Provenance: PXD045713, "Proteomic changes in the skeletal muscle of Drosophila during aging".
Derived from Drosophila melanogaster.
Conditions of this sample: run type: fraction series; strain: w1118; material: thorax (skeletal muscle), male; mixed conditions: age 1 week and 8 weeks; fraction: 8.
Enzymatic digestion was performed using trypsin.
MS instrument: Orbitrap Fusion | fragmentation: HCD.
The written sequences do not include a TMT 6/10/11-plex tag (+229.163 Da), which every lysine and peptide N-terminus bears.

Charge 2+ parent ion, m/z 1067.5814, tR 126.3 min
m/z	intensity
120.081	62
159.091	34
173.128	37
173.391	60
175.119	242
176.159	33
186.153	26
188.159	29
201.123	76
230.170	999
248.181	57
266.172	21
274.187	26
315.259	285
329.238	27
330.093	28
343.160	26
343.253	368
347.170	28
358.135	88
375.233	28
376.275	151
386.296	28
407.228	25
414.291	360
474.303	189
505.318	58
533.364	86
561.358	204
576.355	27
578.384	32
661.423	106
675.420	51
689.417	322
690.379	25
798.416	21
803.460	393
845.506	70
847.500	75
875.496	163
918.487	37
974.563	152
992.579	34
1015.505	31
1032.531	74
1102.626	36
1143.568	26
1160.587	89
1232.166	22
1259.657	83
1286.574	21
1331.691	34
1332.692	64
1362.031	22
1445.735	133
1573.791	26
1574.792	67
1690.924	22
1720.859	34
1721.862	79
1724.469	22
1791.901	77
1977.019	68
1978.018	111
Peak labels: 175.119 -> y1 +R, 274.187 -> y2 +V, 375.233 -> y3 +T, 474.303 -> y4 +V, 690.379 -> y6 +SE, 803.460 -> y7 +L, 918.487 -> y8 +D, 1032.531 -> y9 +N, 1160.587 -> y10 +Q, 1259.657 -> y11 +V, 1445.735 -> y12 +W, 1573.791 -> y13 +Q, 1720.859 -> y14 +F, 1791.901 -> y15 +A, 343.253 -> b1 +I, 414.291 -> b2 +A, 561.358 -> b3 +F, 689.417 -> b4 +Q, 875.496 -> b5 +W, 974.563 -> b6 +V, 1102.626 -> b7 +Q, 1331.691 -> b9 +ND, 1015.505 -> y9-NH3, 1143.568 -> y10-NH3, 315.259 -> a1, 386.296 -> a2, 533.364 -> a3, 661.423 -> a4, 847.500 -> a5, 173.128 -> LS-CO internal, 201.123 -> LS internal, 343.160 -> NDL internal, 347.170 -> AFQ internal, 358.135 -> QND internal, 120.081 -> F immonium, 159.091 -> W immonium, 230.170 -> cleaved tag
Rank 1: IAFQWVQNDLSEVTVR, probability 99%
PTMs: only the fixed ones; Formula: C94[13C]4H153N24[15N]O28; Matched intensity: 80%; Cleavages seen: 14 of 15; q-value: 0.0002; From protein: Protein brunelleschi (brun, Q9VIL0)